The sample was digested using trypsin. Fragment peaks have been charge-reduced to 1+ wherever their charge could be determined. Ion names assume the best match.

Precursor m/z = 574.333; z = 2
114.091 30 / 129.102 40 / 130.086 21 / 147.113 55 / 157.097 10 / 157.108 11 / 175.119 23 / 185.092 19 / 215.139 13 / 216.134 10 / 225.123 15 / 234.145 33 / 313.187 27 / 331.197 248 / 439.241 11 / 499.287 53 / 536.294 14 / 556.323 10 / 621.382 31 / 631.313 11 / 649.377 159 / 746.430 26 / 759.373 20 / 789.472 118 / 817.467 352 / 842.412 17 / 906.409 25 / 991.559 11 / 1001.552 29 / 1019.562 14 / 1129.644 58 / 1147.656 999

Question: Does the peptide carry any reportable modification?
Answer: No, none to report.

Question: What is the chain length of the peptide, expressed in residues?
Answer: 11 residues.

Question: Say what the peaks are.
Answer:
| m/z | ion |
|---|---|
| 147.113 | y1 +K |
| 234.145 | y2 +S |
| 331.197 | y3 +P |
| 499.287 | y5 +PA |
| 991.559 | y10 |
| 439.241 | b4 |
| 536.294 | b5 +P |
| 649.377 | b6 +L |
| 746.430 | b7 +P |
| 817.467 | b8 +A |
| 1001.552 | b10 +PS |
| 129.102 | y1-18 |
| 130.086 | y1-17 |
| 216.134 | y2-18 |
| 313.187 | y3-18 |
| 621.382 | a6 |
| 789.472 | a8 |
| 1147.656 | p |
| 157.097 | internal PS-28 |
| 185.092 | internal PS |

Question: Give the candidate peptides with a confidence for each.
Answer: RPNAPLPAPSK
Assignment confidence: 99%
Other candidates: none close

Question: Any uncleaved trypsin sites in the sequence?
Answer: No.

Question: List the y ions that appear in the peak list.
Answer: y1, y2, y3, y5 and y10.

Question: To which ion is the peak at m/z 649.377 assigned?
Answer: That's b6 at m/z 649.377, in other words the first 6 residues (RPNAPL), charge 1+.

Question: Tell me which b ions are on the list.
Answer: b4, b5, b6, b7, b8 and b10.